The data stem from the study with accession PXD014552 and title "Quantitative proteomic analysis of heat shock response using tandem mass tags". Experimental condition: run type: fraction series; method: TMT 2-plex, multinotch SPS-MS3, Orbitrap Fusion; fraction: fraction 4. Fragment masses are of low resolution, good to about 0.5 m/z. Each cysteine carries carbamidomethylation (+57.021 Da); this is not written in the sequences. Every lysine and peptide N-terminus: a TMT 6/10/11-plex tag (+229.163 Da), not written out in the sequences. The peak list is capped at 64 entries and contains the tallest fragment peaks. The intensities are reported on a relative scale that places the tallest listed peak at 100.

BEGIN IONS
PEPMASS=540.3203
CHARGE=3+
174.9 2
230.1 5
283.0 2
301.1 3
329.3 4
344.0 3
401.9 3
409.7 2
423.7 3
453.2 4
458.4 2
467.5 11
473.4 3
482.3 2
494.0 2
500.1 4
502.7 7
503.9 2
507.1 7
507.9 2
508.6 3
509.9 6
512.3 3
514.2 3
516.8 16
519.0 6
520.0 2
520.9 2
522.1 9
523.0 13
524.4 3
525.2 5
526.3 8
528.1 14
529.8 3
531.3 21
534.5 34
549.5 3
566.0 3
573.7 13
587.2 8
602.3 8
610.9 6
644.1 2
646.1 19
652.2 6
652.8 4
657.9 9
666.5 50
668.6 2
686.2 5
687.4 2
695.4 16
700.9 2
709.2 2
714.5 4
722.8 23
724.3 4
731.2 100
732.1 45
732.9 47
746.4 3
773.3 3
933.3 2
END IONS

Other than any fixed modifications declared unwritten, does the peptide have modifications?
Modifications to report: none.

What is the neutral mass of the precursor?
1617.939 Da, obtained as 3 × (m/z − 1.00728).

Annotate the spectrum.
y4 (473.4), y5 (587.2), y7 (773.3), y9 2+ (646.1), b1 (329.3), b5 2+ (516.8), b6 2+ (573.7), b7 2+ (602.3), b8 2+ (666.5), b9 2+ (722.8), y8 2+ or b4 2+ (467.5), parent-H2O 3+ (534.5)

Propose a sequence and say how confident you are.
VKCSVNGQLR [99%]

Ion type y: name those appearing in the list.
y4, y5, y7 and y9.

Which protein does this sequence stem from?
Oxaloacetate tautomerase FMP41, mitochondrial (FMP41, P53889), residues 172 to 181.